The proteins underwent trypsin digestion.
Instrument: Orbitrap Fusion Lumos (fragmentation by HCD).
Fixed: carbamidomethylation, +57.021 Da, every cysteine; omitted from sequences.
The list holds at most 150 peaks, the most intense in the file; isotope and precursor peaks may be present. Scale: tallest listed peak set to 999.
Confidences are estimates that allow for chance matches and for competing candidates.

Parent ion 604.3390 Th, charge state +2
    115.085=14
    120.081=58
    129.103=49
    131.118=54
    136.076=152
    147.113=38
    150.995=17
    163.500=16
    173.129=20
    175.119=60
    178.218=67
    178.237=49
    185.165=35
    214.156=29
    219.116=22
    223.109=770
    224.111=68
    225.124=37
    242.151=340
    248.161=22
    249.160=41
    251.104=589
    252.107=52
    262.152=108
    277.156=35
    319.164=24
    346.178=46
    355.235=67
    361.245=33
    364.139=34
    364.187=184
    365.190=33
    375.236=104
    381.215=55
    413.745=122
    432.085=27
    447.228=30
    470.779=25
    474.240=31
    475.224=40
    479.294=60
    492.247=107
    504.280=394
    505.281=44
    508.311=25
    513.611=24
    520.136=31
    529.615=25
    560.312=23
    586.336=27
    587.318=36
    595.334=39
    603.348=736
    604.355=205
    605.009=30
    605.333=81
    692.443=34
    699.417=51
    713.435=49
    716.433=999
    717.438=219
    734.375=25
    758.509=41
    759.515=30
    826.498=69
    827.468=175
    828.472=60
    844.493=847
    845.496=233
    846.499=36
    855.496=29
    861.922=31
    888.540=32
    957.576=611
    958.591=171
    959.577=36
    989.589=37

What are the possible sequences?
SYLQLVEISR
Chance of being right: 99%

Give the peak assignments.
136.076 = immonium Y; 175.119 = y1; 214.156 = internal-LQ-CO; 223.109 = a2; 224.111 = a2 M+1; 242.151 = internal-LQ; 249.160 = internal-YL-CO; 251.104 = b2; 252.107 = b2 M+1; 262.152 = y2; 277.156 = internal-YL; 346.178 = b3-H2O; 355.235 = internal-LQL; 364.187 = b3; 365.190 = b3 M+1; 375.236 = y3; 413.745 = y7-H2O 2+; 470.779 = y8-NH3 2+; 474.240 = b4-H2O; 475.224 = b4-NH3; 479.294 = y8 2+; 492.247 = b4; 504.280 = y4; 505.281 = y4 M+1; 587.318 = b5-H2O; 595.334 = precursor-H2O 2+; 716.433 = y6; 717.438 = y6 M+1; 827.468 = y7-NH3; 828.472 = y7-NH3 M+1; 844.493 = y7; 845.496 = y7 M+1; 846.499 = y7 M+2; 957.576 = y8

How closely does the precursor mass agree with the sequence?
The calculated m/z equals 604.3377; accordingly, the error equals +2.2 ppm.

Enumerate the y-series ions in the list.
y1, y2, y3, y4, y6, y7 and y8.